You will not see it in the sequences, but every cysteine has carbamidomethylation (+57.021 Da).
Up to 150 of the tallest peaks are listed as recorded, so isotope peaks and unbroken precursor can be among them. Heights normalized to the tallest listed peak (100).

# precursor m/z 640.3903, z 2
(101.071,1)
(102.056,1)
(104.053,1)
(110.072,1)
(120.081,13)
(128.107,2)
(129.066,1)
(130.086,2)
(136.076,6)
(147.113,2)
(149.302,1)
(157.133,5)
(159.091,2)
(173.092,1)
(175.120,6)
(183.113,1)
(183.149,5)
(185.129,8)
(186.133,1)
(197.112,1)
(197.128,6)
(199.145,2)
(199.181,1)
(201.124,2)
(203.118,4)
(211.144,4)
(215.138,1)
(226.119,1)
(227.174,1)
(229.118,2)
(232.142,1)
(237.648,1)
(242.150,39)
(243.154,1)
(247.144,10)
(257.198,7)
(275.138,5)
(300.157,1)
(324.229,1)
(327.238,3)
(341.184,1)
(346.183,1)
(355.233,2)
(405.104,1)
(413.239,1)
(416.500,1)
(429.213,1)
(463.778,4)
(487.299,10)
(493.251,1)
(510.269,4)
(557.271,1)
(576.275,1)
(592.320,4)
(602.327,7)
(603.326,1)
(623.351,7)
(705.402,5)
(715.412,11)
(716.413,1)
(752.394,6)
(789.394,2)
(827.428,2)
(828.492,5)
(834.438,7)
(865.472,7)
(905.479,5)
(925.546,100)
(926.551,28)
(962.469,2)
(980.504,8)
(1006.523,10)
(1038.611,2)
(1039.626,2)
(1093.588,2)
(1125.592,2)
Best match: GALLPLLDIAQR, 99%
PTMs: none | Calculated mass: 1278.7660 Da | Mass error: +0.1 ppm | Intensity explained: 60% | Bond coverage: 8 of 11 | Protein match: AT21479p (ND-24L, Q9VVF0) | Species: Drosophila melanogaster | Neutral mass: 1278.766 Da
Assigned peaks: 101.071: a2+; 129.066: b2+; 157.133: internal AL-CO; 175.120: y1+; 183.149: internal LP-CO; 185.129: internal AL; 186.133: internal AL isotope; 199.181: internal LL-CO; 201.124: internal LD-CO; 211.144: internal LP; 227.174: internal LL; 229.118: internal LD; 242.150: b3+; 243.154: b3+ isotope; 300.157: internal DIA; 324.229: internal LLP; 327.238: a4+; 355.233: b4+; 413.239: internal LDIA; 487.299: y4+; 602.327: y5+; 603.326: y5+ isotope; 715.412: y6+; 716.413: y6+ isotope; 828.492: y7+; 925.546: y8+; 926.551: y8+ isotope

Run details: Sample source (organism): Drosophila melanogaster. Conditions of this sample: strain: w1118; material: sperm from seminal vesicles; time: 7 days old; medium: cornmeal medium. Digestion was done with trypsin. Measured on Q Exactive.